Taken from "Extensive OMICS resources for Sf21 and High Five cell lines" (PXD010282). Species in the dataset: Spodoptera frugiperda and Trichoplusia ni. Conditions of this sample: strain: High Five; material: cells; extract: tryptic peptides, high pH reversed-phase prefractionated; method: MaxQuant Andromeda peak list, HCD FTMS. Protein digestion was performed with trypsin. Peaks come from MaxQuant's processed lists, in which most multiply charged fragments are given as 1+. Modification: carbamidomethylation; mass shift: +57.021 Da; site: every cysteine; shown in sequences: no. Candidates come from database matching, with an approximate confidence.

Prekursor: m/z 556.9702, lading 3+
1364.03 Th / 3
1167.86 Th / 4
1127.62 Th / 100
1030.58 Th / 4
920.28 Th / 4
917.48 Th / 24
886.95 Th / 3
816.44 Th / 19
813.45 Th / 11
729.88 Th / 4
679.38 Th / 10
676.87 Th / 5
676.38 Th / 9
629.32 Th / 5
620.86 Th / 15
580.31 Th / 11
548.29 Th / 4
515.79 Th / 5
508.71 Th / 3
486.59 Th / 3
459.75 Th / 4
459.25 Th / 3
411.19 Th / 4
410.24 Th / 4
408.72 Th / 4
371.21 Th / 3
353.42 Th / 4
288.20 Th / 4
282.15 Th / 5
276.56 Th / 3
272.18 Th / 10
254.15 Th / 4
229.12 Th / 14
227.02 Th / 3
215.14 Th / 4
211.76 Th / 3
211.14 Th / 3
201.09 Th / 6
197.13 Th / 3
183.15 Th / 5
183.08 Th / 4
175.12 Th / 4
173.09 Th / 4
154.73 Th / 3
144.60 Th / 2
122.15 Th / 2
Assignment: EAVELPLTHVELYR (0.99)
Mods: none | Error: +0.3 ppm | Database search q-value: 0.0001 | Precursor neutral mass: 1667.889 Da | Residues whose order the peaks leave open: E1-A2, V3-E4, E11-Y13
Labelled peaks:
1364.03 Th / 3 = n/a
1167.86 Th / 4 = n/a
1127.62 Th / 100 = y9
1030.58 Th / 4 = y8
920.28 Th / 4 = n/a
917.48 Th / 24 = y7
886.95 Th / 3 = n/a
816.44 Th / 19 = y6
813.45 Th / 11 = n/a
729.88 Th / 4 = n/a
679.38 Th / 10 = y5
676.87 Th / 5 = y11-NH3^2
676.38 Th / 9 = y11-H2O^2
629.32 Th / 5 = n/a
620.86 Th / 15 = y10^2
580.31 Th / 11 = y4
548.29 Th / 4 = n/a
515.79 Th / 5 = y8^2
508.71 Th / 3 = n/a
486.59 Th / 3 = n/a
459.75 Th / 4 = n/a
459.25 Th / 3 = y7^2
411.19 Th / 4 = b4-H2O
410.24 Th / 4 = n/a
408.72 Th / 4 = y6^2
371.21 Th / 3 = n/a
353.42 Th / 4 = n/a
288.20 Th / 4 = n/a
282.15 Th / 5 = b3-H2O
276.56 Th / 3 = n/a
272.18 Th / 10 = n/a
254.15 Th / 4 = n/a
229.12 Th / 14 = int(VE)
227.02 Th / 3 = n/a
215.14 Th / 4 = int(LT)
211.76 Th / 3 = n/a
211.14 Th / 3 = int(LP)
201.09 Th / 6 = b2
197.13 Th / 3 = int(LT-H2O)
183.15 Th / 5 = int(LP-CO)
183.08 Th / 4 = b2-H2O
175.12 Th / 4 = y1
173.09 Th / 4 = a2
154.73 Th / 3 = n/a
144.60 Th / 2 = n/a
122.15 Th / 2 = n/a